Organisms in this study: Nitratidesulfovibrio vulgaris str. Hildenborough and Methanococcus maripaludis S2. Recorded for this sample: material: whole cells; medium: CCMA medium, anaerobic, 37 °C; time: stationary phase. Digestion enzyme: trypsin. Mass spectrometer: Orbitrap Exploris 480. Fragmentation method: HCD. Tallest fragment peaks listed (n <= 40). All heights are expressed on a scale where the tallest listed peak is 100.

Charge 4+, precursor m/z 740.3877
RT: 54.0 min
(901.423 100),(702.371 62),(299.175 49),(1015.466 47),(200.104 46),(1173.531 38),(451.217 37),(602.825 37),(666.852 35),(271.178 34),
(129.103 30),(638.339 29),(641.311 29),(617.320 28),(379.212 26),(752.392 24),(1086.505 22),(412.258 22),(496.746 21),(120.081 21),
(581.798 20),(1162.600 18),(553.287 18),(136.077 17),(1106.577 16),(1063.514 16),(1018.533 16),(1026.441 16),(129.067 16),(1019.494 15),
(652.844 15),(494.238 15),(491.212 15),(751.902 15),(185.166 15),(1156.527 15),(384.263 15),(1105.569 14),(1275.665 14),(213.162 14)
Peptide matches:
* AGAVIVAAEHAQDVAVALVSANPYFDFGR [near certain, 98%]
PTMs: none
Formula: C134H204N36O40
Theoretical neutral mass: 2957.5036 Da
Precursor mass error: +6.1 ppm
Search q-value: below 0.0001
Protein: UDP-3-O-acylglucosamine N-acyltransferase (lpxD, Q729I2)
Protein positions: 54-82
Protein's organism: Nitratidesulfovibrio vulgaris
Observed mass: 2957.522 Da
Order not fixed by the main ion series: A1-G2, V6-D13, A17-V19, P23-Y24, F27-R29
Matched peaks: 120.081 immonium F; 129.067 b2; 136.077 immonium Y; 185.166 int VI-CO; 200.104 b3; 213.162 int VI; 271.178 a4; 299.175 b4; 379.212 y3; 384.263 a5; 412.258 b5; 451.217 y7++; 494.238 y4; 617.320 b13++; 641.311 y5; 666.852 b14++; 702.371 b15++; 751.902 b16++; 901.423 y7; 1015.466 y8; 1086.505 y9; 1173.531 y10